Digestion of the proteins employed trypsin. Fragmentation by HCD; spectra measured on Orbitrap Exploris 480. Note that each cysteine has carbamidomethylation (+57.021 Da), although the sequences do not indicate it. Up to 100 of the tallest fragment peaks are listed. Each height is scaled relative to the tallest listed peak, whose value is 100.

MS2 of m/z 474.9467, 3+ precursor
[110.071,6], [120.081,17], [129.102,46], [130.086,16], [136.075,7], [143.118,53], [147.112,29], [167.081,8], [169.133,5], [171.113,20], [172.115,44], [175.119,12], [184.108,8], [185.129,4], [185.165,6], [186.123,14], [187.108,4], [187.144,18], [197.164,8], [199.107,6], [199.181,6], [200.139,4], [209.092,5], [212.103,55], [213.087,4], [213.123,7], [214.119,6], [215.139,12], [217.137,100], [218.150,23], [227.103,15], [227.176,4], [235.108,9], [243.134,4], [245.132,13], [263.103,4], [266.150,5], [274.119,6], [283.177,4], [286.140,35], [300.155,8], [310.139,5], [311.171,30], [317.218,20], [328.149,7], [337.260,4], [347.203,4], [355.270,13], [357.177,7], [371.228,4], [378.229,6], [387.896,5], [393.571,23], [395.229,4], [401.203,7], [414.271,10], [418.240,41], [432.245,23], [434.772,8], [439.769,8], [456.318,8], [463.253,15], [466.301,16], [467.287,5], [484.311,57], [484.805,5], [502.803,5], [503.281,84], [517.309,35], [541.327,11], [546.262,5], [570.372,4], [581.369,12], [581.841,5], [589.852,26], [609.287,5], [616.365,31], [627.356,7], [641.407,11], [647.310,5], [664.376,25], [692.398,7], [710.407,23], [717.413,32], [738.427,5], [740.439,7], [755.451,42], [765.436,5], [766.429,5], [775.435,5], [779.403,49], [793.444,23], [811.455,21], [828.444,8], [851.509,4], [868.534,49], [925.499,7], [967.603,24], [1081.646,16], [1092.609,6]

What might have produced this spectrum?
MIPNVINARPGLK (confident, 99%)

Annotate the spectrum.
147.112,y1
317.218,y3
414.271,y4
570.372,y5
641.407,y6
755.451,y7
378.229,y7^2+
868.534,y8
434.772,y8^2+
967.603,y9
1081.646,y10
541.327,y10^2+
589.852,y11^2+
393.571,y11^3+
245.132,b2
129.102,y1-H2O
130.086,y1-NH3
738.427,y7-NH3
851.509,y8-NH3
217.137,a2
311.171,internal-PNV